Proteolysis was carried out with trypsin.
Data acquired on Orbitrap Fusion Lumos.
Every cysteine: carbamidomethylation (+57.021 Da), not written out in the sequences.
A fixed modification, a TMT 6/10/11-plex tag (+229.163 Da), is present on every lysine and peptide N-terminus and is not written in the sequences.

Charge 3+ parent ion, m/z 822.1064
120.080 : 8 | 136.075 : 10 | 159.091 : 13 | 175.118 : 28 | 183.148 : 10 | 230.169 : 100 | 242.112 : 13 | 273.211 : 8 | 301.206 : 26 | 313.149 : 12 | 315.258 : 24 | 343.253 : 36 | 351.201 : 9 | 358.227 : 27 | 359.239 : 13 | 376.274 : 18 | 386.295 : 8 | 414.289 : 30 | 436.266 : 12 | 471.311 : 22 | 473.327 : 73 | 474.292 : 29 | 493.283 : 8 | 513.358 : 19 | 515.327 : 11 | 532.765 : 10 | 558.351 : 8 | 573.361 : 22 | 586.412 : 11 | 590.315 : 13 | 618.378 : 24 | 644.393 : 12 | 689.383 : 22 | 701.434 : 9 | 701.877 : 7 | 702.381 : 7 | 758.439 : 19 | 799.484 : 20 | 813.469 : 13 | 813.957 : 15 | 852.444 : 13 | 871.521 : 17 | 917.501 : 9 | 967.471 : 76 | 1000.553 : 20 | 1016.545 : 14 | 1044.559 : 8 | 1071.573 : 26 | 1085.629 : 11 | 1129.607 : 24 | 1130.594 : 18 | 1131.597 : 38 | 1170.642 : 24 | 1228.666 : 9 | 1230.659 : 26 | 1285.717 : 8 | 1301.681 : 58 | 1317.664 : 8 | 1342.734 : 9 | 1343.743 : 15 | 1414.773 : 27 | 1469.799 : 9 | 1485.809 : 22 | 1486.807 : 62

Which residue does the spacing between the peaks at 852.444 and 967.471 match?
It works out to 115.027, which fits aspartate (D) (residue mass 115.027).

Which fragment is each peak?
376.27 [y1 +K], 473.33 [y2 +P], 586.41 [y3 +L], 701.43 [y4 +D], 1016.55 [y7 +GEE], 590.32 [b3 +VTC], 689.38 [b4 +V], 852.44 [b5 +Y], 967.47 [b6 +D], 1317.66 [b10-H2O], 136.08 [Y immonium], 230.17 [whole tag]

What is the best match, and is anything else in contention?
VTCVYDPLGTIGEEDLPK
Estimated confidence: 99%

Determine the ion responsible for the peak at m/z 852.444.
The ion b5 accounts for m/z 852.444: the first 5 residues (VTCVY), charge 1+.